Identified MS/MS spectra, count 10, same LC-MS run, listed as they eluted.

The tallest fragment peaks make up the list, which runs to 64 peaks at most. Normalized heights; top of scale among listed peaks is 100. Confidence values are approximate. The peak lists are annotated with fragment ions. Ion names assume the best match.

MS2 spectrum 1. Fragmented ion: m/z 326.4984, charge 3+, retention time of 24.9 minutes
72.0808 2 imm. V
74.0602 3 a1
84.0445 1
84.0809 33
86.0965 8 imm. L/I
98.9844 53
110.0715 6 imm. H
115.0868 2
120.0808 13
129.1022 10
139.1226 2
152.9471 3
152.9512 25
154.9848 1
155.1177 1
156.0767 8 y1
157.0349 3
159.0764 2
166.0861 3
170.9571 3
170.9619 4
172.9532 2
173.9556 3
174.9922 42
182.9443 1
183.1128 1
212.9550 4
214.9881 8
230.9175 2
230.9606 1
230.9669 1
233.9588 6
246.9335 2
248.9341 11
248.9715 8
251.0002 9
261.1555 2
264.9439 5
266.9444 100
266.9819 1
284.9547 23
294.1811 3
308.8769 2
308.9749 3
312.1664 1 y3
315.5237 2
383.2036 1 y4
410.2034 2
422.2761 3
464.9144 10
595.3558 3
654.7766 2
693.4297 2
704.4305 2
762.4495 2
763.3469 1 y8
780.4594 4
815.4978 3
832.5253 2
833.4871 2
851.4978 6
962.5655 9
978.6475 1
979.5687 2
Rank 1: TIHDGAAGVH
Confidence: good, 90%
Probable co-eluting peptide: KASGTIKKF/3 at m/z 327.20, with y1 166.09, y2 294.18, y3 422.28, y6 693.43, y7 780.46, y8 851.50

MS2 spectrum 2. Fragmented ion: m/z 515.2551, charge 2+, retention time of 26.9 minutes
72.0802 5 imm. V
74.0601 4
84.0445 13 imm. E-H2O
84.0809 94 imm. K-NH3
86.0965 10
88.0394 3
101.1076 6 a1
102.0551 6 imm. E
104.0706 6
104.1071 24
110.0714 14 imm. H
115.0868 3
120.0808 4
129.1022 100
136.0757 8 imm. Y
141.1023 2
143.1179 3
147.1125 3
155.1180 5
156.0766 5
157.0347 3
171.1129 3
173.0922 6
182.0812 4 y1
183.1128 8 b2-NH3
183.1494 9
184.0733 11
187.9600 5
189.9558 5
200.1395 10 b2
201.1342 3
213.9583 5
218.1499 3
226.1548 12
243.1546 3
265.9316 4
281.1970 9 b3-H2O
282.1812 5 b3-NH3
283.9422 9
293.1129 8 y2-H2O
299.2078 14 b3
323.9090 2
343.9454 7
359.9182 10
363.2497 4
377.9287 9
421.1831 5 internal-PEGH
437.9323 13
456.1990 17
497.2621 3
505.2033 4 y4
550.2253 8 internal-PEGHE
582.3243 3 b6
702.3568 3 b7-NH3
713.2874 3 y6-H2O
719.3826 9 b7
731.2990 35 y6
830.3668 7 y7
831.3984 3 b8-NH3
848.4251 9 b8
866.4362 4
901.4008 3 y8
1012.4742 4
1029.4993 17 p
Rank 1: KAVPEGHEY
Confidence: firm, 99%

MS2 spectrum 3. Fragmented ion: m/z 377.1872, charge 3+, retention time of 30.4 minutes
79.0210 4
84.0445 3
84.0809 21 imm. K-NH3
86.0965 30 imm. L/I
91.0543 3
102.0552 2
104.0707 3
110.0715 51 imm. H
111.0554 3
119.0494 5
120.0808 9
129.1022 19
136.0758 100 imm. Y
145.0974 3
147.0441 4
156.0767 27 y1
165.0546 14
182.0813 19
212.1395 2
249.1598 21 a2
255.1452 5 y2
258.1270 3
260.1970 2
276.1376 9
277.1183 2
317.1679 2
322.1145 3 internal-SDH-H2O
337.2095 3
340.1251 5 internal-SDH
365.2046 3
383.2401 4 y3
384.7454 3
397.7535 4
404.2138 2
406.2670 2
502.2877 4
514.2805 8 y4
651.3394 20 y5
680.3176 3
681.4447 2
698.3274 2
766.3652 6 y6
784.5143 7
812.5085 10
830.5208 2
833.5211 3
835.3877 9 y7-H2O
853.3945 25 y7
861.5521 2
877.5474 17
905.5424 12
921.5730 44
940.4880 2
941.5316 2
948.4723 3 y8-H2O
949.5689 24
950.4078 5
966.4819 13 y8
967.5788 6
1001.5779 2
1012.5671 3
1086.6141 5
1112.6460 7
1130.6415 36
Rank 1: YISDHMKVH
Confidence: firm, 99%

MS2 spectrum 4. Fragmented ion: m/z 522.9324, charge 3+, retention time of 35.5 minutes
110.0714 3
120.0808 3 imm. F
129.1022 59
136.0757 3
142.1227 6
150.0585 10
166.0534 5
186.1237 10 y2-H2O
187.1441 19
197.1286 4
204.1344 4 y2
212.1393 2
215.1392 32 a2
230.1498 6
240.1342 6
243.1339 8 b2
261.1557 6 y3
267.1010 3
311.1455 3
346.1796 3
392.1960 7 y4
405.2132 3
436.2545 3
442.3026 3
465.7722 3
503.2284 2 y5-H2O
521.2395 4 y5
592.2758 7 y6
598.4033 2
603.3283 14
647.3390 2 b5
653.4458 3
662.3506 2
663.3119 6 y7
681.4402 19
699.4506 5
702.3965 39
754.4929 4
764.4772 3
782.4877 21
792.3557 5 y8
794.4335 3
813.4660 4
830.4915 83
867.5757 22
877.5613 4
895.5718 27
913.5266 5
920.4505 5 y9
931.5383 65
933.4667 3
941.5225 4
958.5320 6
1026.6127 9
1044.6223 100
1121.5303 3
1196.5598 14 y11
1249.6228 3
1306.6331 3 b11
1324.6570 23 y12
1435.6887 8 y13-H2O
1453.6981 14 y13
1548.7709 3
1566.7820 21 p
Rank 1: IEKFEKEAAEMGKG
Confidence: firm, 99%
Probable co-eluting peptide: ITKVRTPVM/2 at m/z 522.82, with y1 150.06, y3 346.18, b4 442.30, b5 598.40, y5 603.33, b6 699.45, y6 702.40, y7 830.49, b8 895.57, y8 931.54

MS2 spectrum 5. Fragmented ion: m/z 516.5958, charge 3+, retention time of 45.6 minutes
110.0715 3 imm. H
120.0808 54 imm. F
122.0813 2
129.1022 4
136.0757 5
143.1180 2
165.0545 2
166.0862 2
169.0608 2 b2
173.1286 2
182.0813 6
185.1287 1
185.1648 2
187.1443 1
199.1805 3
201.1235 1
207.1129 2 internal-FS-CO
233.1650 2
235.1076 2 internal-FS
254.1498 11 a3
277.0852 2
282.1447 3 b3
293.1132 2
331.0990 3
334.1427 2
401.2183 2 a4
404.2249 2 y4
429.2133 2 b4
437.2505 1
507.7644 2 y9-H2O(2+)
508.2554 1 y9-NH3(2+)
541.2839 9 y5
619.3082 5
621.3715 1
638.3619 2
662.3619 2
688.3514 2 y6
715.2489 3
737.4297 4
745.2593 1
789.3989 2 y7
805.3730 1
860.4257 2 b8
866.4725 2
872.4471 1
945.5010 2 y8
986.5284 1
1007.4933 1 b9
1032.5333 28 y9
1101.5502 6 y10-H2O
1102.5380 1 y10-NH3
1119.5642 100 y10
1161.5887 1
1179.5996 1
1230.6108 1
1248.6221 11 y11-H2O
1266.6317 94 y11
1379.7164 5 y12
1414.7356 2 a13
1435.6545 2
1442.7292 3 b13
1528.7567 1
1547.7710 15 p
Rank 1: [Gln->pyro-Glu]-QGIFSSRTFHRAAS
Confidence: firm, 99%

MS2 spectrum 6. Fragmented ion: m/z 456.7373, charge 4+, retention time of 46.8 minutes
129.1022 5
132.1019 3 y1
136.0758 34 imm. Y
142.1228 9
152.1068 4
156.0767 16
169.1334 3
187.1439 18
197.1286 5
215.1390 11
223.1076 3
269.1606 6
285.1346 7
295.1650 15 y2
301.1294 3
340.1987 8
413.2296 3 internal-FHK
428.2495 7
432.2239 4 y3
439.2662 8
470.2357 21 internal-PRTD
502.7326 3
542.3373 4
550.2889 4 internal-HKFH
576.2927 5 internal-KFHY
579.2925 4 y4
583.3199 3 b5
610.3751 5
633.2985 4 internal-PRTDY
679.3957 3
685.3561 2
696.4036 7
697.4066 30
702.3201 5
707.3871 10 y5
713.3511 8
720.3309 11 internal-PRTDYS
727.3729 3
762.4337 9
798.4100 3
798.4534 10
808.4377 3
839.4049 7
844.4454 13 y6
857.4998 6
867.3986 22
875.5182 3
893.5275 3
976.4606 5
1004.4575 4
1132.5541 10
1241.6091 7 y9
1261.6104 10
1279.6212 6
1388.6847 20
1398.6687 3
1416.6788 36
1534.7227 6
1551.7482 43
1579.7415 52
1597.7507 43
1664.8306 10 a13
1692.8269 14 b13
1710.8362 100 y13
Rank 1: LPRTDYSFHKFHYL
Confidence: firm, 99%

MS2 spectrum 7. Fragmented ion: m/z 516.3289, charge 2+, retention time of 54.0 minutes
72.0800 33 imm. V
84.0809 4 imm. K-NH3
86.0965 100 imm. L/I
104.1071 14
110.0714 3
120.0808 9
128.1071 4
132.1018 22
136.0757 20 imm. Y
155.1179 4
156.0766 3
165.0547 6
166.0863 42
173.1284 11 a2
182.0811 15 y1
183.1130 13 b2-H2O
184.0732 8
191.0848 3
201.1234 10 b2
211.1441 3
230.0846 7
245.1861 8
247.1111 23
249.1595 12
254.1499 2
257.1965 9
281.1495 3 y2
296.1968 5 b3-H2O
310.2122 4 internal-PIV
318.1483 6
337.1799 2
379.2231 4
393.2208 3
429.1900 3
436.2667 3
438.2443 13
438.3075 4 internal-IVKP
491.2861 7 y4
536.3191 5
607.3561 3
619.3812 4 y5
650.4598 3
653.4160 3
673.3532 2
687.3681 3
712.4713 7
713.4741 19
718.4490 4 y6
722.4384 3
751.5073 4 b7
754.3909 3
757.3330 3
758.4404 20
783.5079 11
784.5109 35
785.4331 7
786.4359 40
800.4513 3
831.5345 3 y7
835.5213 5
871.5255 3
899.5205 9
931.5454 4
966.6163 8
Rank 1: VTIVKPIVY
Confidence: firm, 99%
Probable co-eluting peptide: VM[Oxidation]APRTLLL/2 at m/z 515.31, with y1 132.10, y2 245.19, b2 247.11, b3 318.15, y6 712.47, y7 783.51, b7 785.43

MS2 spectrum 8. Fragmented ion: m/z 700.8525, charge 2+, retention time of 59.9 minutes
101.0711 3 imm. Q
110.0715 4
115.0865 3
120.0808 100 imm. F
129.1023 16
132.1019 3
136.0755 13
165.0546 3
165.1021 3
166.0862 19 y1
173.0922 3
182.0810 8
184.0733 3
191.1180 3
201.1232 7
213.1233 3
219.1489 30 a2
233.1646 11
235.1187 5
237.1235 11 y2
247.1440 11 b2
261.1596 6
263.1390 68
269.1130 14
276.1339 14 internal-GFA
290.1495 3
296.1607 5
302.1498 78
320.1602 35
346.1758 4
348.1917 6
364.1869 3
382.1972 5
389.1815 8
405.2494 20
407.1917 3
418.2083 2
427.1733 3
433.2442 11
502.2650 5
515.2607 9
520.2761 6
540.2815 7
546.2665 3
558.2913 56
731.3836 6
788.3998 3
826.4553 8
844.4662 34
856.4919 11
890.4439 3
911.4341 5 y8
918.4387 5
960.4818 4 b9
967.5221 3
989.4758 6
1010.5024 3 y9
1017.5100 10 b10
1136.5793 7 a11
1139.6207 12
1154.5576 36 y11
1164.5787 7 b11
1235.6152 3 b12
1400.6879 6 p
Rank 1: FVGSVREGQGFAF
Confidence: firm, 99%
Probable co-eluting peptide: AAFQQGKIPPTPF/2 at m/z 701.38, with y2 263.14, b3 290.15, y3 364.19, b4 418.21, b5 546.27, y5 558.29, b7 731.38, b8 844.47, y8 856.49, b11 1139.62

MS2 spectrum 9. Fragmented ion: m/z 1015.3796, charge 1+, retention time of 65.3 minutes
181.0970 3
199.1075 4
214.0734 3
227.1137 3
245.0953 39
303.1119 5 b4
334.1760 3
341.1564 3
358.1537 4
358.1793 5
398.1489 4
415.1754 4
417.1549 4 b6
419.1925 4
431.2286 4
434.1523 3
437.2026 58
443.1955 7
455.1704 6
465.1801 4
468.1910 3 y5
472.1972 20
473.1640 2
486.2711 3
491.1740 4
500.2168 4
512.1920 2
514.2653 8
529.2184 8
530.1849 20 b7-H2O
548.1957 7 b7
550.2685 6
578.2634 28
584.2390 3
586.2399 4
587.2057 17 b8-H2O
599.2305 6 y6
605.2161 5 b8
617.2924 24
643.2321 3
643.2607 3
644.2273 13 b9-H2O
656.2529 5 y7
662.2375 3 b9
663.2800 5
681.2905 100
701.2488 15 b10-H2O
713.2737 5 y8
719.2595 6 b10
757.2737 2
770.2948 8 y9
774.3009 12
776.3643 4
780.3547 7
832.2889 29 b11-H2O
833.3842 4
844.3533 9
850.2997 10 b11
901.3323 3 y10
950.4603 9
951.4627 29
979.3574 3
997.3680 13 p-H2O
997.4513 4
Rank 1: GGMGGGMGGGMF
Confidence: firm, 99%
Probable co-eluting peptide: IGYPM[Oxidation]PTGY/1 at m/z 1014.46, with b3 334.18, b4 431.23, y4 437.20, b5 578.26, y5 584.24, y6 681.29, b7 776.36, b8 833.38, y7 844.35

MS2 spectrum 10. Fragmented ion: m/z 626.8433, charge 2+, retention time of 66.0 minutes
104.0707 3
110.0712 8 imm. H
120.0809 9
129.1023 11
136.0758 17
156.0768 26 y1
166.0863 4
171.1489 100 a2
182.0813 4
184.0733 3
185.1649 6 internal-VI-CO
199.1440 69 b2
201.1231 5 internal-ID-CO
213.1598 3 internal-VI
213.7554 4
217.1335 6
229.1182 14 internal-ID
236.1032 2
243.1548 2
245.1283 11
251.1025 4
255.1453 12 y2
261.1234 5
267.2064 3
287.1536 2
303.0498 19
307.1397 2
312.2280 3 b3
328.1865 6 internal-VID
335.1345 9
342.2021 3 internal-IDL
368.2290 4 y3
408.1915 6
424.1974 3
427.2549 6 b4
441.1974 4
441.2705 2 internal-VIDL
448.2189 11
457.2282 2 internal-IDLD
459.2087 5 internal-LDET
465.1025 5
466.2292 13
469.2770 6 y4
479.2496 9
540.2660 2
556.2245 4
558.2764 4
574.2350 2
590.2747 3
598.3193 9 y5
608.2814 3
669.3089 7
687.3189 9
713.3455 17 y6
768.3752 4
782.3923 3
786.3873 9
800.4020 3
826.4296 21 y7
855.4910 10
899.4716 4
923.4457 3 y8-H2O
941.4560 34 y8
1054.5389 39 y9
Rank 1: VVIDLDETLVH
Confidence: firm, 99%

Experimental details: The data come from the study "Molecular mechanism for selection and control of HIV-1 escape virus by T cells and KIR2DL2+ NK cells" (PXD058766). Species listed for the study: Homo sapiens and Human immunodeficiency virus 1. Conditions of this sample: strain: CD4.221-C*12:02; material: B lymphoblastoid cells; treatment: HIV-1 NL4-3 PolV472A infection; genotype: virus Pol V472A mutant; time: 3 days post infection; extract: HLA class I peptides (W6/32 immunoprecipitation); fraction: odd fraction pool. No protease was used to prepare these peptides. Run on Q Exactive HF.